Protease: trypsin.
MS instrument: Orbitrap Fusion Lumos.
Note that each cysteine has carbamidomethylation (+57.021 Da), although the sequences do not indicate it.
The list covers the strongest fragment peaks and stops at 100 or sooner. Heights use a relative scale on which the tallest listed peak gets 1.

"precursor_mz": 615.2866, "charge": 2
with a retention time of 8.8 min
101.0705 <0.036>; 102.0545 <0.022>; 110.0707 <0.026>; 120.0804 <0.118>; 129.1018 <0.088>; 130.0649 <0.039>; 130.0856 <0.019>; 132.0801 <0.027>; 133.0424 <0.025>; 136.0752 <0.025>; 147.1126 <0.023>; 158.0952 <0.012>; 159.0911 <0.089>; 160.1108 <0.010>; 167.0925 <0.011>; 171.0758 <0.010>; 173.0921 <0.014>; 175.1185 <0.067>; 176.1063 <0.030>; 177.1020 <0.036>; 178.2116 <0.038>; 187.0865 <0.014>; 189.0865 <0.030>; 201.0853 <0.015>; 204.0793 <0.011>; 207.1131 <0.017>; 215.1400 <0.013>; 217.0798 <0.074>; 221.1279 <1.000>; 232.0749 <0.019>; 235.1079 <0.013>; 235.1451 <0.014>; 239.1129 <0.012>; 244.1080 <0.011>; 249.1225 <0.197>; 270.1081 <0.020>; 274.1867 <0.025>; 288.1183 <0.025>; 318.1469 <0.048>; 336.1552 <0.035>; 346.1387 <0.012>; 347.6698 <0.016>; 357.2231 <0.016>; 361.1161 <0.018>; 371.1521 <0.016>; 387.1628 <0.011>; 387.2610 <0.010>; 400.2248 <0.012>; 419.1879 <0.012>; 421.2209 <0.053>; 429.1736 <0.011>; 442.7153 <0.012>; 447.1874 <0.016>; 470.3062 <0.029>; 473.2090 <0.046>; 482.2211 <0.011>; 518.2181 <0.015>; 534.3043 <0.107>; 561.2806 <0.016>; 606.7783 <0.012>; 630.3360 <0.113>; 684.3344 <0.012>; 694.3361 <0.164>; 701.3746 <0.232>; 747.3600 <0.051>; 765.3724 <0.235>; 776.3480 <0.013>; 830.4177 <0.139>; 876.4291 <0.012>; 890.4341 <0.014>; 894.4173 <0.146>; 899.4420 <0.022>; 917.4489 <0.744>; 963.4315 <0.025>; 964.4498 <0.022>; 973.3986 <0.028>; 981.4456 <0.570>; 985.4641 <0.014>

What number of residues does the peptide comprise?
10 residues long.

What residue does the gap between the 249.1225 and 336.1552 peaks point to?
The spacing of 87.0327 matches serine (S), whose residue mass is 87.0320.

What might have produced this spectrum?
* TFSEACLM[Oxidation]VR (prob. 0.99)

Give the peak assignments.
175.1185 = y1, 274.1867 = y2, 421.2209 = y3, 534.3043 = y4, 694.3361 = y5, 347.6698 = y5^2, 765.3724 = y6, 894.4173 = y7, 981.4456 = y8, 249.1225 = b2, 336.1552 = b3, 357.2231 = y3-64, 470.3062 = y4-64, 630.3360 = y5-64, 701.3746 = y6-64, 830.4177 = y7-64, 917.4489 = y8-64, 963.4315 = y8-18, 482.2211 = y8-18^2, 318.1469 = b3-18, 447.1874 = b4-18, 518.2181 = b5-18, 221.1279 = a2, 173.0921 = int(EA-28), 189.0865 = int(SE-28), 201.0853 = int(EA), 204.0793 = int(AC-28), 207.1131 = int(FS-28), 217.0798 = int(SE), 232.0749 = int(AC), 235.1079 = int(FS), 270.1081 = int(SEA-18), 288.1183 = int(SEA), 361.1161 = int(EAC), 102.0545 = immonium E, 120.0804 = immonium F, 133.0424 = immonium C(cam)

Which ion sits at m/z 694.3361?
That's y5 at m/z 694.3361, in other words the last 5 residues (CLMVR), charge 1+.

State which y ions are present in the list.
y1, y2, y3, y4, y5, y6, y7 and y8.